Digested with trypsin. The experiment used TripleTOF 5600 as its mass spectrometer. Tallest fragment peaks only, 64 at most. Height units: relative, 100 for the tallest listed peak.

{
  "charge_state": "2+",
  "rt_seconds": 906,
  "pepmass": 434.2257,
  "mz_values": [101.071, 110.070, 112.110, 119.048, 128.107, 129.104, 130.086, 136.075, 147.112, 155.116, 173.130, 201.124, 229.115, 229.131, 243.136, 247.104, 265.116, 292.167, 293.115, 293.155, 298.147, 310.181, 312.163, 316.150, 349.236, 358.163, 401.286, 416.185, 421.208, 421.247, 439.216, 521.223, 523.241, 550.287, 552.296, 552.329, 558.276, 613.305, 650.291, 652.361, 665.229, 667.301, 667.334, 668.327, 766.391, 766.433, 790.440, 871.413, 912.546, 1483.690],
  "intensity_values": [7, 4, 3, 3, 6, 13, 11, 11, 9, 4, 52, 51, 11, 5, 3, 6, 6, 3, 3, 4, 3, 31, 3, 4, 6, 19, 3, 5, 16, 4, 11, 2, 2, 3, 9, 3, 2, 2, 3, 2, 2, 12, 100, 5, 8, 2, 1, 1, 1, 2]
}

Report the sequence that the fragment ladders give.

The precursor at m/z 434.2257, charge 2+, has a neutral mass of 866.437 Da.

Starting from water plus a proton (19.018), the y series reads from the C-terminus:
y1 147.112: +128.094 = K
y2 310.181: +163.069 = Y
y3 439.216: +129.035 = E
y4 552.296: +113.080 = L/I
y5 667.334: +115.038 = D
y6 766.391: +99.057 = V
Last y ion to whole peptide (MH+): 101.05 = T

b ions in order from the N-terminus, measured from a proton (1.007):
b2 201.124: +200.117 = possibly L/I + S, or T + V (order not shown)
b3 316.150: +115.026 = D
b5 558.276: +242.126 = possibly E + L/I, or K + N (order not shown)
The gap from the last b ion to the whole peptide (MH+, less water) is 291.16, which corresponds to possibly K + Y (order not shown)

The matching peptide is TVDIEYK; 866.439 Da is its calculated mass. Note that the steps do not separate L from I.

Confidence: 99%
Fragment matches: y1-NH3 = 130.09; imm(Y) = 136.08; y1 = 147.11; a2 = 173.13; b2 = 201.12; int. EY-CO = 265.12; y2-H2O = 292.17; int. EY = 293.12; y2-NH3 = 293.16; y2 = 310.18; b3 = 316.15; int. DIE = 358.16; y3-H2O = 421.21; y3 = 439.22; int. DIEY = 521.22; y4 = 552.30; b5 = 558.28; y5-NH3 = 650.29; y5 = 667.33; y6 = 766.39